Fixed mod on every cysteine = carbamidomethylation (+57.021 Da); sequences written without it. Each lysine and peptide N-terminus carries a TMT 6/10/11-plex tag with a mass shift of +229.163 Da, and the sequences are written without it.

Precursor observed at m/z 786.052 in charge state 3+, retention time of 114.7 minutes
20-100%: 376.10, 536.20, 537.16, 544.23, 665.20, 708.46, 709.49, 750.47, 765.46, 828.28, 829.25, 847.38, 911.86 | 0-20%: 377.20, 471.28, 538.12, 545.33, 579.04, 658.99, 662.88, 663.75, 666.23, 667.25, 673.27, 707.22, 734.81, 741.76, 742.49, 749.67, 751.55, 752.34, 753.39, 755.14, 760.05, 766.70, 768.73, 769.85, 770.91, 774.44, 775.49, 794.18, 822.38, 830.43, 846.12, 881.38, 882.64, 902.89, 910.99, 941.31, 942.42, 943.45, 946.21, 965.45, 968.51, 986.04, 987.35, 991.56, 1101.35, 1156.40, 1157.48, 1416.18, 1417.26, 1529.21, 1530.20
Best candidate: NTVYSSSGMCVLYECK - 99%
Modified residues: only the fixed ones | Theoretical neutral mass: 2355.1315 Da | Bonds covered: 11 of 15 | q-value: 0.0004 | Species: Mus musculus | Neutral mass: 2355.134 Da | Stretches of unproven order: N1-V3, S7-M9
Identified fragments:
376.10,y1
377.20,y1 iso1
471.28,y5++
536.20,y2
537.16,y2 iso1
544.23,b3
545.33,b3 iso1
658.99,b10++
665.20,y3
707.22,b4
708.46,b11++
794.18,b5
828.28,y4
846.12,b13++
881.38,b6
910.99,b14++
941.31,y5
1156.40,b9

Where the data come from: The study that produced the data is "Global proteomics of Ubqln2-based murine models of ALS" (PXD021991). Species in the dataset: Homo sapiens and Mus musculus. Sample details: material: hippocampus; tmt channels: Ubqln2 knockout and wild type littermates mixed; method: TMT10-plex SPS-MS3, Orbitrap Fusion; fraction: 9. The peptides come from proteins digested with trypsin. The spectra were recorded with CID fragmentation. Fragment tolerance: 0.5 m/z.